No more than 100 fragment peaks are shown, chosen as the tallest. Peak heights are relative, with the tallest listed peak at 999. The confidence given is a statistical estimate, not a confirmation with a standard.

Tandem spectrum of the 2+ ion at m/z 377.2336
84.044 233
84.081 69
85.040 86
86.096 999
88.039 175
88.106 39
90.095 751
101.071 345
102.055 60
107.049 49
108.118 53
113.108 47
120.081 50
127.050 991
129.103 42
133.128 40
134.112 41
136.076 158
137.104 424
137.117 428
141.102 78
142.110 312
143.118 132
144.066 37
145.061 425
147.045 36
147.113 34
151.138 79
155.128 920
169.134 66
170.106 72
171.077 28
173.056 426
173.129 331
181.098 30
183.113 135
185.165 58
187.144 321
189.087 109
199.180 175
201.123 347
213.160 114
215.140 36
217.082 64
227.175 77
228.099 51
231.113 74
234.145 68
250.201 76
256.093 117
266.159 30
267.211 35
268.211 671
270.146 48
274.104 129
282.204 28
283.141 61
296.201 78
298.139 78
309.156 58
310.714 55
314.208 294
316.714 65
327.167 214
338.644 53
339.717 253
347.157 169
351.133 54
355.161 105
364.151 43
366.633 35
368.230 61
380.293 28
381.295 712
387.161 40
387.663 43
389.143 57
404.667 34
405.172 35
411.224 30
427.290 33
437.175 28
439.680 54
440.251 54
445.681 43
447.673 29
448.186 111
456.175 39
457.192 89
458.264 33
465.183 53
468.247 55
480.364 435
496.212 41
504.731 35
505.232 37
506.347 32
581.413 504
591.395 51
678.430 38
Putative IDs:
1) GDTVLLK[Label:13C(6)15N(2)] - high
PTMs: a heavy SILAC label on K7
Monoisotopic mass: 752.4524 Da
Mass error: +0.4 ppm
Backbone bonds with an ion: 5 of 6
Residues whose order the peaks leave open: G1-D2
Labelled peaks:
y1: 155.128
y2: 268.211
y3: 381.295
y4: 480.364
y5: 581.413
b2: 173.056
b3: 274.104
y1-H2O: 137.117
y2-H2O: 250.201
y5-H2O²⁺: 282.204
y6-H2O: 678.430
y6-H2O²⁺: 339.717
b3-H2O: 256.093
b4-H2O: 355.161
b5-H2O: 468.247
a2: 145.061
precursor-H2O²⁺: 368.230
internal TVL: 314.208
internal TVLL: 427.290
immonium L/I: 86.096
immonium D: 88.039

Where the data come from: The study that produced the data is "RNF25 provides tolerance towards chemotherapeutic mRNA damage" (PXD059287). This sample is of Homo sapiens origin. Experimental condition: strain: HAP1; material: cells; dose: 5 µM; time: 4 hours; extract: diGly (ubiquitin remnant) peptide enrichment. The proteins had been digested by trypsin. Spectra were acquired by HCD fragmentation; the instrument was Q Exactive Plus.